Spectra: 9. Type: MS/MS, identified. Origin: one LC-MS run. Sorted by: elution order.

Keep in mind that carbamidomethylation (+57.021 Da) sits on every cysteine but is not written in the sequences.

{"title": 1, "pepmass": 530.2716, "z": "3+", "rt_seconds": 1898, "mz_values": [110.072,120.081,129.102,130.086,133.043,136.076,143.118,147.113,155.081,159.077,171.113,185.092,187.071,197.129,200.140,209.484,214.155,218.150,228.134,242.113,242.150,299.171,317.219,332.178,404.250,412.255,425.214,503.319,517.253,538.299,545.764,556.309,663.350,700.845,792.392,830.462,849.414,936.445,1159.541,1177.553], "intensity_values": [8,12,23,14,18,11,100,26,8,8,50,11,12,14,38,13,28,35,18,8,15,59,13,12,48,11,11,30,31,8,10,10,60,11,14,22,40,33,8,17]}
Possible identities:
* AVQISGPSGECVSVAK (99%)
Calculated mass: 1587.7927 Da
From protein: NAD-reducing hydrogenase HoxS subunit alpha (hoxF, P22317)
Fragment assignments: 129.10 [y1-H2O] | 130.09 [y1-NH3] | 133.04 [imm. C(cam)] | 143.12 [a2] | 147.11 [y1] | 155.08 [int. GP] | 159.08 [int. GE-CO] | 171.11 [b2] | 185.09 [int. PS] | 187.07 [int. GE] | 200.14 [y2-H2O] | 214.16 [int. QI-CO] | 218.15 [y2] | 228.13 [int. VQ] | 242.11 [int. SGP] | 242.15 [int. QI] | 299.17 [b3] | 317.22 [y3] | 332.18 [y6²⁺] | 404.25 [y4] | 412.26 [b4] | 425.21 [y8²⁺] | 503.32 [y5] | 517.25 [y10²⁺] | 538.30 [b6-H2O] | 545.76 [y11²⁺] | 556.31 [b6] | 663.35 [y6] | 700.85 [y14-H2O²⁺] | 792.39 [y7] | 849.41 [y8] | 936.45 [y9] | 1159.54 [y12-H2O] | 1177.55 [y12]

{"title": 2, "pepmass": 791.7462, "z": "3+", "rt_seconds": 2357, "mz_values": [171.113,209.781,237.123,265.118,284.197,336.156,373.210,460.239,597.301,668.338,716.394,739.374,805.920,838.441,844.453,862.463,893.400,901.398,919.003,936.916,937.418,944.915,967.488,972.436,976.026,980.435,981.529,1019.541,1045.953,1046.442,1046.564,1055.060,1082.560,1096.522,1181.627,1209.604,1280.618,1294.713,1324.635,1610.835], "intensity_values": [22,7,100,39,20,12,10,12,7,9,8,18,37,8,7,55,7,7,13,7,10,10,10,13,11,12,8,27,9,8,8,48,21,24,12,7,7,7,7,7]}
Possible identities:
* TYASNILGMQLVTHQTGPEGKK (99%)
Calculated mass: 2372.2158 Da
From protein: Succinate--CoA ligase [ADP-forming] subunit beta (sucC, Q0KE75)
Fragment assignments: 237.12 [a2] | 265.12 [b2] | 336.16 [b3] | 716.39 [y7] | 805.92 [y15²⁺] | 844.45 [y8] | 862.46 [y16²⁺] | 919.00 [y17²⁺] | 976.03 [y18²⁺] | 1019.54 [y19²⁺] | 1055.06 [y20²⁺] | 1082.56 [y10] | 1181.63 [y11] | 1294.71 [y12] | 1610.84 [y15]
Likely also present: VALM[+15.9949]ASSEGGMDIEEVAAHSPEK, charge 3, m/z 792.04; its peaks: 171.11 [b2] | 284.20 [b3] | 373.21 [y3] | 460.24 [y4] | 597.30 [y5] | 668.34 [y6] | 739.37 [y7] | 838.44 [y8] | 967.49 [y9] | 1096.52 [y10] | 1209.60 [y11] | 1324.64 [y12]

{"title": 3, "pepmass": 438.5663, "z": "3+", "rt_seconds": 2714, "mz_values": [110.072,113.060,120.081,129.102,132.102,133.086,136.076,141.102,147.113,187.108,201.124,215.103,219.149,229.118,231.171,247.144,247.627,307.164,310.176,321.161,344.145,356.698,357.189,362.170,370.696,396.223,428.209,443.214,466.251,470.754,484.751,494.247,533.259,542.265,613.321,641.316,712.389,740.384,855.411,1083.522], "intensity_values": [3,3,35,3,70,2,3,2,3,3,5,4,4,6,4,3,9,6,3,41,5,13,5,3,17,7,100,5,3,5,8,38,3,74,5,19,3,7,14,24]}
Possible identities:
* RAEHFVDLDVL (99%)
Calculated mass: 1312.6776 Da
From protein: DUF4936 family protein (H16_A1566, Q0KBC3)
Fragment assignments: 110.07 [imm. H] | 120.08 [imm. F] | 132.10 [y1] | 187.11 [int. VD-CO] | 201.12 [int. DL-CO] | 215.10 [int. VD] | 219.15 [int. FV-CO] | 229.12 [int. DL] | 231.17 [y2] | 247.14 [int. FV] | 247.63 [b4²⁺] | 321.16 [b5²⁺] | 344.15 [int. DLD] | 357.19 [b3] | 362.17 [int. FVD] | 370.70 [b6²⁺] | 428.21 [b7²⁺] | 443.21 [int. VDLD] | 466.25 [a4] | 484.75 [b8²⁺] | 494.25 [b4] | 533.26 [b9-H2O²⁺] | 542.27 [b9²⁺] | 613.32 [a5] | 641.32 [b5] | 712.39 [a6] | 740.38 [b6] | 855.41 [b7] | 1083.52 [b9]

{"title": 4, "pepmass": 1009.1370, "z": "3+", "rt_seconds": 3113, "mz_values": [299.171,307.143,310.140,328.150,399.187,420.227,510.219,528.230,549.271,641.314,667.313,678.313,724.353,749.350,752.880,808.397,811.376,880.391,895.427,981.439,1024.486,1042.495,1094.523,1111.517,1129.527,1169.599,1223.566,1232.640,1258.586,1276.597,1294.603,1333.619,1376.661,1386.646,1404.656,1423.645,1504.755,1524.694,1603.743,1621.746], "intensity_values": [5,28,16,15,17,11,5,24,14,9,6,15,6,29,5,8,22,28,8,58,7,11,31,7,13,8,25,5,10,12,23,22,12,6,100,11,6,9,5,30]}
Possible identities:
* AVQETAAHSFSFGAPTEAEITMAEEICK (99%)
Calculated mass: 3024.3845 Da
From protein: Glutamate-1-semialdehyde 2,1-aminomutase (hemL, Q0KDN9)
Fragment assignments: 299.17 [b3] | 307.14 [y2] | 310.14 [int. PTE-H2O] | 328.15 [int. PTE] | 399.19 [int. APTE] | 420.23 [y3] | 528.23 [int. PTEAE] | 549.27 [y4] | 641.31 [int. PTEAEI] | 667.31 [b13²⁺] | 678.31 [y5] | 749.35 [y6] | 808.40 [b8] | 811.38 [y14²⁺] | 880.39 [y7] | 895.43 [b9] | 981.44 [y8] | 1024.49 [b10-H2O] | 1042.50 [b10] | 1094.52 [y9] | 1111.52 [b11-H2O] | 1129.53 [b11] | 1223.57 [y10] | 1258.59 [b12-H2O] | 1276.60 [b12] | 1294.60 [y11] | 1333.62 [b13] | 1376.66 [a14] | 1386.65 [b14-H2O] | 1404.66 [b14] | 1423.65 [y12] | 1524.69 [y13] | 1603.74 [y14-H2O] | 1621.75 [y14]

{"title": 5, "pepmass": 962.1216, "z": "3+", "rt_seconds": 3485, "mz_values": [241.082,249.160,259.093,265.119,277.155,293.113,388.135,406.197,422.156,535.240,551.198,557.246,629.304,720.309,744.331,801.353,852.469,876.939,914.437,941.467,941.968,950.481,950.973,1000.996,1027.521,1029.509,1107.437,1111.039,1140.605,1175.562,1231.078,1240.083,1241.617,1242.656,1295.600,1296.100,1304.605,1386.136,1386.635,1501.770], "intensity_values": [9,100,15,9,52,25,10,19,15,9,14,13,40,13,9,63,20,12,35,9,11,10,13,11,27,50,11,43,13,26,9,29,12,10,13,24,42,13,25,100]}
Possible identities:
* IYEEEYGTFGGHPYTLLIGDYSFGR (99%)
Calculated mass: 2883.3392 Da
From protein: Type VI secretion system contractile sheath large subunit (tssC, Q0JYF9)
Fragment assignments: 241.08 [int. EE-H2O] | 249.16 [a2] | 259.09 [int. EE] | 265.12 [int. YT] | 277.16 [b2] | 293.11 [int. YE] | 388.14 [int. EEE] | 406.20 [b3] | 422.16 [int. YEE] | 535.24 [b4] | 551.20 [int. YEEE] | 629.30 [y5] | 744.33 [y6] | 801.35 [y7] | 876.94 [y16²⁺] | 914.44 [y8] | 941.47 [y17-H2O²⁺] | 941.97 [y17-NH3²⁺] | 950.48 [y17²⁺] | 1001.00 [y18²⁺] | 1027.52 [y9] | 1029.51 [y19²⁺] | 1111.04 [y20²⁺] | 1140.61 [y10] | 1175.56 [y21²⁺] | 1231.08 [y22-H2O²⁺] | 1240.08 [y22²⁺] | 1295.60 [y23-H2O²⁺] | 1296.10 [y23-NH3²⁺] | 1304.61 [y23²⁺] | 1386.14 [y24²⁺] | 1386.64 [y24²⁺+i] | 1501.77 [y13]

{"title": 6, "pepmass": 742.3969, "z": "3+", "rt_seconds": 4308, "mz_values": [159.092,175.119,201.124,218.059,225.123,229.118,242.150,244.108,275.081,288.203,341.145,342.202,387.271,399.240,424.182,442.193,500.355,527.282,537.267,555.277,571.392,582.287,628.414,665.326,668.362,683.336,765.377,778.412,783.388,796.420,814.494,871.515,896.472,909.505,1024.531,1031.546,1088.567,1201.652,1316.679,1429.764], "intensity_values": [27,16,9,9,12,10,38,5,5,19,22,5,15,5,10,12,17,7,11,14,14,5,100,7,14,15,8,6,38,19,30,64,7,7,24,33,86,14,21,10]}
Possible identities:
* LQPDQTLLDIGCGWGALVLR (99%)
Calculated mass: 2224.1674 Da
From protein: Class I SAM-dependent methyltransferase (H16_A2803, Q0K7Y9)
Fragment assignments: 159.09 [imm. W] | 175.12 [y1] | 201.12 [int. LD-CO] | 218.06 [int. GC] | 225.12 [b2-NH3] | 229.12 [int. LD] | 242.15 [b2] | 244.11 [int. GW] | 275.08 [int. GCG] | 288.20 [y2] | 341.15 [int. QPD] | 342.20 [int. LLD] | 387.27 [y3] | 399.24 [y7-NH3²⁺] | 442.19 [int. PDQT] | 500.36 [y4] | 555.28 [int. PDQTL] | 571.39 [y5] | 582.29 [b5] | 628.41 [y6] | 665.33 [b6-H2O] | 668.36 [int. PDQTLL] | 683.34 [b6] | 778.41 [b7-H2O] | 796.42 [b7] | 814.49 [y7] | 871.52 [y8] | 909.51 [b8] | 1024.53 [b9] | 1031.55 [y9] | 1088.57 [y10] | 1201.65 [y11] | 1316.68 [y12] | 1429.76 [y13]

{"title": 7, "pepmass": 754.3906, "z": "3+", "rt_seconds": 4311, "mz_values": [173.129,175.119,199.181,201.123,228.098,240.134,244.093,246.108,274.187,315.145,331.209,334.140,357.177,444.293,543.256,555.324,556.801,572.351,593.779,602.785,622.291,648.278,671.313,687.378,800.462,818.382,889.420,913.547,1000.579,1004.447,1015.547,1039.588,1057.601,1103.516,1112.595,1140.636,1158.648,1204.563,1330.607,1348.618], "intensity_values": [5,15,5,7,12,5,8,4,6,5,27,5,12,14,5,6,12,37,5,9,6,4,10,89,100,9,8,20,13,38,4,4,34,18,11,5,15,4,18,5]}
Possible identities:
* LDQWQFADVTGSLIDQLGVR (99%)
Calculated mass: 2260.1488 Da
From protein: Alkyl hydroperoxide reductase C (BJN34_07395, A0A1U9ULR7)
Fragment assignments: 175.12 [y1] | 201.12 [a2] | 228.10 [int. TGS-H2O] | 244.09 [int. DQ] | 246.11 [int. TGS] | 274.19 [y2] | 315.15 [int. QW] | 331.21 [y3] | 334.14 [int. FAD] | 357.18 [b3] | 444.29 [y4] | 543.26 [b4] | 555.32 [y5-NH3] | 572.35 [y5] | 671.31 [b5] | 687.38 [y6] | 800.46 [y7] | 818.38 [b6] | 889.42 [b7] | 913.55 [y8] | 1000.58 [y9] | 1004.45 [b8] | 1039.59 [y10-H2O] | 1057.60 [y10] | 1103.52 [b9] | 1140.64 [y11-H2O] | 1158.65 [y11] | 1204.56 [b10] | 1330.61 [b12-H2O] | 1348.62 [b12]

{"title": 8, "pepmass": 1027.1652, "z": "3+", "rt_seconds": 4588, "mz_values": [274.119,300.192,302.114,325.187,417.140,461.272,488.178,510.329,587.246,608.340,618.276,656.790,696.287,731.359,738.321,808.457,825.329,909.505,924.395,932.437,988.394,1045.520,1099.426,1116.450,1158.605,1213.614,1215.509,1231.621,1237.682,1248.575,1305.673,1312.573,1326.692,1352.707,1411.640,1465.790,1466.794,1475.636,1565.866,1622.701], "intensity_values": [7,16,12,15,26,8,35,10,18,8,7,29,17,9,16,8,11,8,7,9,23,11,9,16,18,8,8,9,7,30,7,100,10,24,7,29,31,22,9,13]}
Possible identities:
* SVLPVYEELNSLLFYPVQYEGEEM[+15.9949]SK (90%)
Calculated mass: 3078.4784 Da
Fragment assignments: 300.19 [b3] | 325.19 [int. PVQ] | 461.27 [int. SLLF] | 618.28 [int. PVYEE] | 656.79 [y11²⁺] | 696.29 [y6] | 731.36 [int. PVYEEL] | 738.32 [y12²⁺] | 825.33 [y7] | 924.40 [y8-CH4SO] | 988.39 [y8] | 1099.43 [y9-NH3] | 1116.45 [y9] | 1213.61 [b11-H2O] | 1215.51 [y10] | 1231.62 [b11] | 1248.58 [y11-CH4SO] | 1312.57 [y11] | 1326.69 [b12-H2O] | 1411.64 [y12-CH4SO] | 1475.64 [y12] | 1622.70 [y13]

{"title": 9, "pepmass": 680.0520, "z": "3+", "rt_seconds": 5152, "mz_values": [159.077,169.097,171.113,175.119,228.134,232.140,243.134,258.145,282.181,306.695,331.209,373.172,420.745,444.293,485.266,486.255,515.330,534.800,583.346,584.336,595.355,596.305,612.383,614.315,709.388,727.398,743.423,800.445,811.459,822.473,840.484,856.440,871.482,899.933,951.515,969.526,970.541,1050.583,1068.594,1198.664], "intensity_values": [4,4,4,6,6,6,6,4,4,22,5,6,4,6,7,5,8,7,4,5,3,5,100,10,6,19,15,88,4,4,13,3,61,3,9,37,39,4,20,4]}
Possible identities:
* TGVDLGALLEVVAGMPALVGR (99%)
Calculated mass: 2037.1292 Da
From protein: Hydroxymethylglutaryl-CoA lyase (hmgL1, Q0K941)
Fragment assignments: 159.08 [b2] | 169.10 [int. PA] | 171.11 [int. LG] | 175.12 [y1] | 228.13 [int. VAG] | 232.14 [y2] | 243.13 [int. LE] | 258.15 [b3] | 282.18 [int. PAL] | 306.70 [y6²⁺] | 331.21 [y3] | 373.17 [b4] | 444.29 [y4] | 486.26 [b5] | 515.33 [y5] | 595.36 [y6-NH3] | 596.31 [b7-H2O] | 612.38 [y6] | 614.32 [b7] | 709.39 [b8-H2O] | 727.40 [b8] | 743.42 [y7] | 800.45 [y8] | 822.47 [b9-H2O] | 840.48 [b9] | 871.48 [y9] | 951.52 [b10-H2O] | 969.53 [b10] | 1050.58 [b11-H2O] | 1068.59 [b11] | 1198.66 [y12]

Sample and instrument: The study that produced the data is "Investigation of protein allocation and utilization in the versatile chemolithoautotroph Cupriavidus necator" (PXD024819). The sample analysed here came from Cupriavidus necator H16. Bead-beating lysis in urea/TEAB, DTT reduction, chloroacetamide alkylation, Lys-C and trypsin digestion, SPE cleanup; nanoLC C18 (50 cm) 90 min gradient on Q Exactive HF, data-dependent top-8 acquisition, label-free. The sample: strain: H16 (DSM 428); genome: GCA_000009285.2; material: whole cells; setting: chemostat steady state; medium: minimal medium, ammonium limitation (fructose carbon source); dilution rate: 0.25 per hour. Digested with trypsin. Tandem mass spectra were obtained on Q Exactive HF by means of HCD fragmentation.